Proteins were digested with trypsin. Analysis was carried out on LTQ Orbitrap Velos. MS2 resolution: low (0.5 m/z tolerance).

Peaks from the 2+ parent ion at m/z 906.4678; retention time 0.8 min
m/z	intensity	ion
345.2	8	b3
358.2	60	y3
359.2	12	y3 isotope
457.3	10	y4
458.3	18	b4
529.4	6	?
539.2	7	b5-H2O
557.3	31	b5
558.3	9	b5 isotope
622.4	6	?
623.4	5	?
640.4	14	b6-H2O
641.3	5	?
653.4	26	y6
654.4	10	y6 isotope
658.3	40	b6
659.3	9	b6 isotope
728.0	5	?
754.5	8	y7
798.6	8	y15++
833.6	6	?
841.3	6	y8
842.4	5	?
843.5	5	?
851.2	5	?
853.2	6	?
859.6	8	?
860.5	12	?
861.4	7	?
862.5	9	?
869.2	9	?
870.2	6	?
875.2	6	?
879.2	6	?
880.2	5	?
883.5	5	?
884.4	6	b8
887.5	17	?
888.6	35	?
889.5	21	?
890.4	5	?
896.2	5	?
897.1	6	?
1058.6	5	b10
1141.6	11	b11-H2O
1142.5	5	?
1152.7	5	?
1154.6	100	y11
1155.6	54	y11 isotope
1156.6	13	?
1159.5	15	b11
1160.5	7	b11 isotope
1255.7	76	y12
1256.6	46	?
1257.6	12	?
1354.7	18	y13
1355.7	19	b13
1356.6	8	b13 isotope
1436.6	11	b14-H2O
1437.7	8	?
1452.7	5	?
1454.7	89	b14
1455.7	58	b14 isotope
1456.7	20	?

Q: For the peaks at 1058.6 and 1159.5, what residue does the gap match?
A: Observed 100.9, residue mass 101.0, matched to threonine (T).

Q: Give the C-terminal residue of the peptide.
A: That is lysine (K).

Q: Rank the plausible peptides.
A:
- SEQIVTPESSTPVVPNK: 0.99